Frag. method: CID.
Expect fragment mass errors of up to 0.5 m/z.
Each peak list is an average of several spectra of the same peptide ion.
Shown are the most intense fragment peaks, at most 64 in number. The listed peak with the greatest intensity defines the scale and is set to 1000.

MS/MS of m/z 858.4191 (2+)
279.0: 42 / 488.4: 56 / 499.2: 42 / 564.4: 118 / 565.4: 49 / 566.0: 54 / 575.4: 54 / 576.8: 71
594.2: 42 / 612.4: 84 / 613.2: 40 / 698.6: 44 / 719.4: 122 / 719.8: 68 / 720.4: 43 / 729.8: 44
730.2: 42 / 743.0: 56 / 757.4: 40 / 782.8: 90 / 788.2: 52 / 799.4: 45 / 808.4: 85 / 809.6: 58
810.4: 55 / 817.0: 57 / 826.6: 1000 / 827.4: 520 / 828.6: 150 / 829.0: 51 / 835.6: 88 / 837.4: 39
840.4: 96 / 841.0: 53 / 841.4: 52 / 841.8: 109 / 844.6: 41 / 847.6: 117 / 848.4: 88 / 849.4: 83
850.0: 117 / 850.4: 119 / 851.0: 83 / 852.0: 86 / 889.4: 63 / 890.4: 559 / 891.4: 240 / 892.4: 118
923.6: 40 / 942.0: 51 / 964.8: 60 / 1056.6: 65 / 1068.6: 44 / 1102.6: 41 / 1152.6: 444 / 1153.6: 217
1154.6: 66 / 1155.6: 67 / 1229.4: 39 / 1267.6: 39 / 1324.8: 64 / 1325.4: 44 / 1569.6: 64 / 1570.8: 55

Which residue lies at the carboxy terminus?
That is lysine (K).

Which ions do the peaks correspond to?
b2 279.0
y4 488.4
b5 564.4
b5+i 565.4
y5 575.4
y11^2 576.8
y14^2 719.4
b7-H2O 757.4
y8-H2O 808.4
y8 826.6
y8+i 827.4
parent-NH3^2 850.4
b8 890.4
b8+i 891.4
y9-H2O 923.6
a10 1056.6
y11 1152.6
y11+i 1153.6
y12 1267.6
y13 1324.8
b15 1569.6

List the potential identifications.
FMLGDPNDPPGSEVIK (prob. 99%)

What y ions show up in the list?
y4, y5, y8, y11, y12, y13 and y14.

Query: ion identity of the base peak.
m/z 826.6 represents y8, namely the last 8 residues (PPGSEVIK), charge 1+.

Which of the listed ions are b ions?
b2, b5, b8 and b15.